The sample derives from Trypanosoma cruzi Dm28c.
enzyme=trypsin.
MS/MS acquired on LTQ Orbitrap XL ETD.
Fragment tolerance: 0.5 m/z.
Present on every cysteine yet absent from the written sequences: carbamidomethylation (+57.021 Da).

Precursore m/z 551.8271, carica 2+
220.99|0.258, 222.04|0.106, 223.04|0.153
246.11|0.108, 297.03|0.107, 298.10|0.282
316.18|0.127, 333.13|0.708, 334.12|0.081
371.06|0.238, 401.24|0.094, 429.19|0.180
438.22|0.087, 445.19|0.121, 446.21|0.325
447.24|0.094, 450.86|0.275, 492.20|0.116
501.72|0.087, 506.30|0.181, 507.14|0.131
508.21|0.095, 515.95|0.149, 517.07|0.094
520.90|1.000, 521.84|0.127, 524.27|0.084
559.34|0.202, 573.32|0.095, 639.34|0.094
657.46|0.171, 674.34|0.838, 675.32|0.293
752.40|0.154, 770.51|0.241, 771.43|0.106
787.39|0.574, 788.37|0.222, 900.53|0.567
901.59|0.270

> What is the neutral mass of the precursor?
1101.640 Da, obtained as 2 × (m/z − 1.00728).

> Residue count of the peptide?
Length: 10 residues.

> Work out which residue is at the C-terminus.
Arginine (R)

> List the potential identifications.
TTLLDLLSAR (99%)

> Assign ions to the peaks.
674.34 -> y(6) | 333.13 -> y(3) | 787.39 -> y(7) | 900.53 -> y(8) | 446.21 -> y(4) | 675.32 -> y(6) isotope | 298.10 -> b(3)-H2O | 450.86 -> y(8)++ | 901.59 -> y(8) isotope | 770.51 -> b(7) | 788.37 -> y(7) isotope | 559.34 -> y(5) | 429.19 -> b(4) | 752.40 -> b(7)-H2O | 316.18 -> b(3) | 246.11 -> y(2) | 771.43 -> b(7) isotope | 401.24 -> a(4) | 447.24 -> y(4) isotope | 639.34 -> b(6)-H2O

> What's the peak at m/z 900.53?
m/z 900.53 is identified as y(8), representing the last 8 residues (LLDLLSAR), charge 1+.